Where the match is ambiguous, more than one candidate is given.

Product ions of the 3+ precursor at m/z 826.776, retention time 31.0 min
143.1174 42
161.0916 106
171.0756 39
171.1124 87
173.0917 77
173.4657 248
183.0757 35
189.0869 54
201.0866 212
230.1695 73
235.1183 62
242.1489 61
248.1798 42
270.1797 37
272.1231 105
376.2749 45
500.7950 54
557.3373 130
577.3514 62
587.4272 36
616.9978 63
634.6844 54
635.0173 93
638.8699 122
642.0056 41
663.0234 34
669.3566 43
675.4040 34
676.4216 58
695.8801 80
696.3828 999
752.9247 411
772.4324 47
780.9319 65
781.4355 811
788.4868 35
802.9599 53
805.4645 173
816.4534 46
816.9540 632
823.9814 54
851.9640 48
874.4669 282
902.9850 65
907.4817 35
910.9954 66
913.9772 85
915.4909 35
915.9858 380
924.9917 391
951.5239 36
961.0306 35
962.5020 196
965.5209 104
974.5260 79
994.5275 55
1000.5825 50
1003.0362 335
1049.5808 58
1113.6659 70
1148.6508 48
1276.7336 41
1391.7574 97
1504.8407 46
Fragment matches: LG-CO internal at 143.1174 | y2 at 161.0916 | LG internal at 171.1124 | AE-CO internal at 173.0917 | AE-H2O internal at 183.0757 | AE internal at 201.0866 | intact tag at 230.1695 | LGA internal at 242.1489 | VGL internal at 270.1797 | y3-H2O at 272.1231 | b4++ at 500.7950 | b5++ at 557.3373 | b1 at 587.4272 | b6++ at 638.8699 | b7++ at 696.3828 | b8++ at 752.9247 | b9-H2O++ at 772.4324 | b9++ at 781.4355 | b10++ at 816.9540 | b11++ at 874.4669 | b12-H2O++ at 915.9858 | b12++ at 924.9917 | b13-H2O++ at 965.5209 | b13++ at 974.5260 | b14-NH3++ at 994.5275 | b4 at 1000.5825 | b14++ at 1003.0362 | b5 at 1113.6659 | b6 at 1276.7336 | b7 at 1391.7574 | b8 at 1504.8407
Possible identities:
* [TMT6plex]-K[TMT6plex]YYSIYDLGAN[Deamidated]TVGLAEAA (99%)
Modified residues: a TMT 6/10/11-plex tag on the N-terminus, a TMT 6/10/11-plex tag on K1 and deamidation on N11
Theoretical neutral mass: 2477.3096 Da
Matched intensity: 73%
Cleavages seen: 13 of 18
Protein match: Aspartic-type endopeptidase-like protein (CTHT_0016370, G0S288)
Position in protein: 378-396
Species: Chaetomium thermophilum
Stretches of unproven order: Y2-S4, L15-E17

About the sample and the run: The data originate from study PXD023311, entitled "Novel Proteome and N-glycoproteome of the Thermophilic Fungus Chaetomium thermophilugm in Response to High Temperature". Organism(s): Thermochaetoides thermophila. Sample details: strain: CGMCC 3.17990; material: mycelium; medium: CCM medium; time: 3 days growth; temperature: 30, 50 and 55 °C mixed in one TMT set; fraction: 1. The peptides come from proteins digested with trypsin. For these measurements the instrument was Q Exactive Plus and fragmentation was done by HCD.